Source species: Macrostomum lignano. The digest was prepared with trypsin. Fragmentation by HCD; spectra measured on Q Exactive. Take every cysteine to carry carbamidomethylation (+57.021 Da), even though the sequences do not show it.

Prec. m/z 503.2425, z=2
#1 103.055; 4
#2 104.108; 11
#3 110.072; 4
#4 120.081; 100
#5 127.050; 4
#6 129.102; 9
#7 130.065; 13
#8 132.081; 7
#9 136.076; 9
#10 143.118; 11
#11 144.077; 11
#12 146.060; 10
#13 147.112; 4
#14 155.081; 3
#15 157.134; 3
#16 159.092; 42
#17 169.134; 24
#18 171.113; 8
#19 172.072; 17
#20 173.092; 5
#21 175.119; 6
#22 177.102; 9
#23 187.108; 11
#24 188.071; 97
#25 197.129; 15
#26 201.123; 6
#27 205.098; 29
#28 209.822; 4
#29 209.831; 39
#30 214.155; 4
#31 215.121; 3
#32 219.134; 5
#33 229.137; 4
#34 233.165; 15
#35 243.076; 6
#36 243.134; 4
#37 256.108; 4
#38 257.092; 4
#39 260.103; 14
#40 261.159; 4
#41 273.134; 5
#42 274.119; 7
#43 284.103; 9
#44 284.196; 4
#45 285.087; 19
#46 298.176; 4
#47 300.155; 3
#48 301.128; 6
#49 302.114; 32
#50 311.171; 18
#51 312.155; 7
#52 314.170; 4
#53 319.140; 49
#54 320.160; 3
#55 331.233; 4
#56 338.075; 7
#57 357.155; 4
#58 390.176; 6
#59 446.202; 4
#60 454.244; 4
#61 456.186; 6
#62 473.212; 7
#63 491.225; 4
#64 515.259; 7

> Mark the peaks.
205.098: y1 | 515.259: y4 | 172.072: b2 | 319.140: b3 | 390.176: b4 | 491.225: b5 | 301.128: b3-18 | 302.114: b3-17 | 473.212: b5-18 | 144.077: a2 | 298.176: TPV internal | 311.171: PVN internal | 320.160: FAT internal | 120.081: immonium F | 159.092: immonium W

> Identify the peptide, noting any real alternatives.
* NGFATPVNW (near certain, 98%)

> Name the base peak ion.
m/z 120.081 is labelled immonium F, which refers to the immonium ion of phenylalanine.

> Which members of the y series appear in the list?
y1 and y4.

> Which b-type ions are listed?
b2, b3, b4 and b5.